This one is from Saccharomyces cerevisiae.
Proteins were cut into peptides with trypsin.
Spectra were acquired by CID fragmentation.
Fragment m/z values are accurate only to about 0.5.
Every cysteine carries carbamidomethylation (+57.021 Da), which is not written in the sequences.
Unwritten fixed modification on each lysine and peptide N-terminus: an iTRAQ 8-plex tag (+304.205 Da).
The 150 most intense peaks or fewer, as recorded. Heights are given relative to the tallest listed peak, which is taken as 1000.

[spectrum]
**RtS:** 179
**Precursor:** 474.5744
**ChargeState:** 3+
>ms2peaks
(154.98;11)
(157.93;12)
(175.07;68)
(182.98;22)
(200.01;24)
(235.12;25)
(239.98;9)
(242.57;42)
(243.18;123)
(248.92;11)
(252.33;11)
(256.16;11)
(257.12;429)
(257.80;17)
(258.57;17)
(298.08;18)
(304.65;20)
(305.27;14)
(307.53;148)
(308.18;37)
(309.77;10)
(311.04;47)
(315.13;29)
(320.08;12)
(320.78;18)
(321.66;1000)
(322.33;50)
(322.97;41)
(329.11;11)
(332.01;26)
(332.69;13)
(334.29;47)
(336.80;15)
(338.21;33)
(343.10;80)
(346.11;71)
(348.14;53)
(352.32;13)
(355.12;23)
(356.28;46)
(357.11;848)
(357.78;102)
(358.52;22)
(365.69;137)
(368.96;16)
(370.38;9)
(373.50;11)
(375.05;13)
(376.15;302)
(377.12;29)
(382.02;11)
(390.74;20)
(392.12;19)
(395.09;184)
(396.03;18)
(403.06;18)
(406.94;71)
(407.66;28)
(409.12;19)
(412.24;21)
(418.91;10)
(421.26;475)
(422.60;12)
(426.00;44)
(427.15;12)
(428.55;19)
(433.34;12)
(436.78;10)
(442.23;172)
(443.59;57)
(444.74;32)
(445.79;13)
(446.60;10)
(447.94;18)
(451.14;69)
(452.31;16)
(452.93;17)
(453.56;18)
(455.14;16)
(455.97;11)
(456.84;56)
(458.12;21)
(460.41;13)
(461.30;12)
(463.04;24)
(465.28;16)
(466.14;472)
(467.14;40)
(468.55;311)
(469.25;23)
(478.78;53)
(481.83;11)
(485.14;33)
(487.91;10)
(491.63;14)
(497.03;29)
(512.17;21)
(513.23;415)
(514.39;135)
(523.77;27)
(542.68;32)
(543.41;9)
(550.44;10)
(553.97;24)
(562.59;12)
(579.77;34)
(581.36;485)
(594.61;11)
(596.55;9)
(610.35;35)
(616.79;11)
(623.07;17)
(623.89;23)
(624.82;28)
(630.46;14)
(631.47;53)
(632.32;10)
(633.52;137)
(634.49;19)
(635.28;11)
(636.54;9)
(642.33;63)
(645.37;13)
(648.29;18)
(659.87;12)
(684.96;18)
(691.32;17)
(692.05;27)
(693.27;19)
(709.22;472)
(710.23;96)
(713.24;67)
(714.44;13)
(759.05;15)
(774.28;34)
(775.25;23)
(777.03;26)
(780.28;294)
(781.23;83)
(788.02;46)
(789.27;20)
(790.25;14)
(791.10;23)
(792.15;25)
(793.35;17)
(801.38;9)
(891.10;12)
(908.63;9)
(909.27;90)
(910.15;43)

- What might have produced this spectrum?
  AHEAQDAGYR (0.99)

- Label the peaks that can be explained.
  175.07 -> y1, 257.12 -> b2^2, 321.66 -> b3^2, 348.14 -> a1, 355.12 -> y6^2, 357.11 -> b4^2, 376.15 -> b1, 390.74 -> y7^2, 395.09 -> y3, 396.03 -> y3 13C, 421.26 -> b5^2, 466.14 -> y4, 467.14 -> y4 13C, 468.55 -> precursor-H2O^3, 513.23 -> b2, 523.77 -> y9^2, 542.68 -> b8^2, 581.36 -> y5, 642.33 -> b3, 709.22 -> y6, 710.23 -> y6 13C, 713.24 -> b4, 780.28 -> y7, 781.23 -> y7 13C, 909.27 -> y8, 910.15 -> y8 13C

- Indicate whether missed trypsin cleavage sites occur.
  Missed sites: 0.